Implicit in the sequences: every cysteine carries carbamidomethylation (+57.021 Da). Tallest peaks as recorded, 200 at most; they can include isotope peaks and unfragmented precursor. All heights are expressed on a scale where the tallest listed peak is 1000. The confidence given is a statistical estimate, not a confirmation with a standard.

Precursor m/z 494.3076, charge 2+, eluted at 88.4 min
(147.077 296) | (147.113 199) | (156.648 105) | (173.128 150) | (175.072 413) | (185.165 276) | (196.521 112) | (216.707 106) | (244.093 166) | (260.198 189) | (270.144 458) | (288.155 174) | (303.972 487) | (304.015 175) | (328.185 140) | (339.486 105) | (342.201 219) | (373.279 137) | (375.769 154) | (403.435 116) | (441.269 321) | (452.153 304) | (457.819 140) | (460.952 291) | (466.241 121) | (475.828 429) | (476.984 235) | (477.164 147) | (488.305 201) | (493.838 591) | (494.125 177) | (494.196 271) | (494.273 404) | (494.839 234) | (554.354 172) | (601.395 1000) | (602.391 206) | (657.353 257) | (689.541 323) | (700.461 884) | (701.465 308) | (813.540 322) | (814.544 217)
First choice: SSLVLDLIK
Conf.: 0.99
Mods: none
Elemental formula: C45H82N10O14
Calculated mass: 986.6012 Da
Precursor mass error: -0.6 ppm
Explained intensity: 47%
Bonds covered: 7 of 8
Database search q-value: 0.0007
From protein: Retinal guanylyl cyclase 2 isoform X1 (gucy2f, A0AC58H9Z6)
Protein positions: 649-657
Protein's organism: Danio rerio
Explained peaks:
ion	m/z
y1	147.113
y2	260.198
y3	373.279
y4	488.305
y5	601.395
y6	700.461
y7	813.540
b2	175.072
b3	288.155
b3-H2O	270.144
a2	147.077
int(VLD)	328.185
int(LDL)	342.201
int(LVLD)	441.269
y6 isotope	701.465
y7 isotope	814.544

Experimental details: The sample material stems from Danio rerio. Sample conditions: material: photoreceptor outer segments (retina); genotype: wild type sibling; time: adult, 5 months; extract: sucrose gradient enriched outer segments. Proteins were digested with trypsin. Spectra from Q Exactive HF, fragmentation method HCD.